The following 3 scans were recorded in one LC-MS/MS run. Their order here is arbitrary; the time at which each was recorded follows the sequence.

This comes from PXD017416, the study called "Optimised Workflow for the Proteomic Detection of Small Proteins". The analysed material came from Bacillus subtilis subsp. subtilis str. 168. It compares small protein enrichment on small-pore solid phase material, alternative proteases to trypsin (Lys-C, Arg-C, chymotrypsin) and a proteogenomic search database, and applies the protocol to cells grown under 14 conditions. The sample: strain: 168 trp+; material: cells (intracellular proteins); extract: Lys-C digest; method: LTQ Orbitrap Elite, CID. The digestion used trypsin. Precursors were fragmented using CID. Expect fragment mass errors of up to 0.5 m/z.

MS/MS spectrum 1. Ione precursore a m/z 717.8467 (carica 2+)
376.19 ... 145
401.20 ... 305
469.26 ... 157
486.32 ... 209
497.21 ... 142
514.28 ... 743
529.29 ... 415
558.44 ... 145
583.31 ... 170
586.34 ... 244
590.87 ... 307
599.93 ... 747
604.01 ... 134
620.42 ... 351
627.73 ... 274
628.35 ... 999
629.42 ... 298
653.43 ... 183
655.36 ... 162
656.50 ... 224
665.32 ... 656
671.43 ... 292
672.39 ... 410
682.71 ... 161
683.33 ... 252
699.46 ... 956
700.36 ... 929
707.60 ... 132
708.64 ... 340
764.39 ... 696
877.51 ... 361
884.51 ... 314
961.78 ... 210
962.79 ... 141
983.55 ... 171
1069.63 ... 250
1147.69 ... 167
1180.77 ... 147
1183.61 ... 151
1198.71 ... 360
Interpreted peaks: y7 (764.39) | y8 (877.51) | y11++ (604.01) | b5 (558.44) | b6 (671.43) | b8 (884.51) | b10 (1069.63) | b11 (1198.71) | b11++ (599.93) | b6-H2O or y12++ (653.43) | precursor-H2O++ (708.64)
Best match: EVESLIGRGQEMS (0.99)
Elution time: 31.6 minutes

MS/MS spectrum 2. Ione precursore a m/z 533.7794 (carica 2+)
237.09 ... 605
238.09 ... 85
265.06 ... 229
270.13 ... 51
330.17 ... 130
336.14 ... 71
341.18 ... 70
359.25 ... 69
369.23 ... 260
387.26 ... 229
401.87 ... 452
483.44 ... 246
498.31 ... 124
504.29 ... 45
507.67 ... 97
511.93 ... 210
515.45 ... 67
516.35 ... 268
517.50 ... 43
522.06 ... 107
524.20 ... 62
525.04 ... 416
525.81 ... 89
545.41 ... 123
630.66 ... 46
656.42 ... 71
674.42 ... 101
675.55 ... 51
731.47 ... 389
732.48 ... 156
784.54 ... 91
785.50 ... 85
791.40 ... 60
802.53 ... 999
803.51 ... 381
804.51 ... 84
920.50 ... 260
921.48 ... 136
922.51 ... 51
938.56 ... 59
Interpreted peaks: y4 (545.41) | y5 (674.42) | y6 (731.47) | y7 (802.53) | y7++ (401.87) | y8++ (483.44) | b2 (265.06) | b3 (336.14) | b7 (791.40) | b8 (920.50) | y5-H2O (656.42) | y7-H2O (784.54) | b5-H2O (504.29) | a2 (237.09) | precursor-H2O++ (525.04) | y5 isotope (675.55) | y6 isotope (732.48) | y7 isotope (803.51) | b8 isotope (921.48)
Best match: TYAGERLEK (0.99)
Elution time: 9.9 minutes

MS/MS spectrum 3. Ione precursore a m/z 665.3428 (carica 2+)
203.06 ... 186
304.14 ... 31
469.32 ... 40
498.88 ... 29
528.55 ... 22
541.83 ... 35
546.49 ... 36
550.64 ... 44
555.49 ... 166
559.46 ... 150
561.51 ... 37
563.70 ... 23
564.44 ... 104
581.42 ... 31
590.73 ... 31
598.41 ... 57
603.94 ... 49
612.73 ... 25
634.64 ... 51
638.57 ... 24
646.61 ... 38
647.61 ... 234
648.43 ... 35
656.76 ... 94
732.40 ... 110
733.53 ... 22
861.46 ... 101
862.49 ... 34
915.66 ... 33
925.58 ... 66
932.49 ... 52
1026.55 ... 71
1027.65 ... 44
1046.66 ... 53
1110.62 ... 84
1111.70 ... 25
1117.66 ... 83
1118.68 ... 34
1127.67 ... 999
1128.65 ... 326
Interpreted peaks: y2 (203.06) | y3 (304.14) | y7 (732.40) | y8 (861.46) | y9 (932.49) | y10 (1046.66) | y11 (1117.66) | y11++ (559.46) | b5 (469.32) | b6 (598.41) | b9 (925.58) | b10 (1026.55) | b11 (1127.67) | b11++ (564.44) | b6-NH3 (581.42) | b11-NH3 (1110.62) | b11-H2O++ (555.49) | y7 isotope (733.53) | y8 isotope (862.49) | b10 isotope (1027.65) | b11-NH3 isotope (1111.70) | y11 isotope (1118.68) | b11 isotope (1128.65)
Best match: VIANAEGNRTTPS (0.99)
Elution time: 12.8 minutes